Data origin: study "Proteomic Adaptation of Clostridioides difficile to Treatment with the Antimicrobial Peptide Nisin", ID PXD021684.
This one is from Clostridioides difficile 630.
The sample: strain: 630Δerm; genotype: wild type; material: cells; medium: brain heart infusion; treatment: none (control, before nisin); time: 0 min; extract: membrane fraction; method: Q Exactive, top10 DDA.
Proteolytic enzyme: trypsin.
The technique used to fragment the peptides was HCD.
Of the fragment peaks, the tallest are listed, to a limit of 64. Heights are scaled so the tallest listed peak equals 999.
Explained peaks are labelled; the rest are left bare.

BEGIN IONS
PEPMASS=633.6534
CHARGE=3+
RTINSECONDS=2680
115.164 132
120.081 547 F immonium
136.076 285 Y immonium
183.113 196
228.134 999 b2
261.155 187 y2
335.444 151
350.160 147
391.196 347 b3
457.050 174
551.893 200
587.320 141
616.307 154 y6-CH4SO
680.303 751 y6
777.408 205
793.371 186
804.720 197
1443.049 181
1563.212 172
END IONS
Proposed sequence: LNYIVFNQNISNM[Oxidation]ANK (confidence 0.90)
PTMs: oxidation on M13; Error: +1.4 ppm; Matched intensity: 61%; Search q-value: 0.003